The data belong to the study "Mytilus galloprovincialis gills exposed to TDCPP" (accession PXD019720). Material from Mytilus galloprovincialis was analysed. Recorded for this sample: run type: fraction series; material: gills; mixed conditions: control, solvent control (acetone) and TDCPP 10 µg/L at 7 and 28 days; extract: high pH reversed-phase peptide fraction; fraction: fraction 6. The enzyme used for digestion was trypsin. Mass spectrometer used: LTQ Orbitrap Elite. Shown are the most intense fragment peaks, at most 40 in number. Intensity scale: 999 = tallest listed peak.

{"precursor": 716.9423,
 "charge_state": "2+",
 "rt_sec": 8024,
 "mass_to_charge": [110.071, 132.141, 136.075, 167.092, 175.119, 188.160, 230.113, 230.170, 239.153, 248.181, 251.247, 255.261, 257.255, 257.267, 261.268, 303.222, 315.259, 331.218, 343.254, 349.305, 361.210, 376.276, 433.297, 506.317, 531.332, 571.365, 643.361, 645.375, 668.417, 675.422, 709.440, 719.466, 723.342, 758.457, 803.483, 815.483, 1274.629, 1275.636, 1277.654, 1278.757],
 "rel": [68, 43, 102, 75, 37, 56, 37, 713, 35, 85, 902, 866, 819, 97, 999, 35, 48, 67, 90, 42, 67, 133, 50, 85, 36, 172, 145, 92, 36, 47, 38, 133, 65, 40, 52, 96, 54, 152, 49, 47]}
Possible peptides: {"[+229.1629]-TISNILEGK[+229.1629]": 0.90}
PTMs: a TMT 6/10/11-plex tag on the N-terminus and a TMT 6/10/11-plex tag on K9
Mass error: -0.2 ppm
Intensity explained: 18%
Cleavages seen: 6 of 8
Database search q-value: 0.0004
Taxon: Mytilus galloprovincialis
Annotated peaks:
tag ion 230.17
a1 303.22
b1 331.22
y1 376.28
y2 433.30
b3 531.33
b4 645.38
y4 675.42
b5 758.46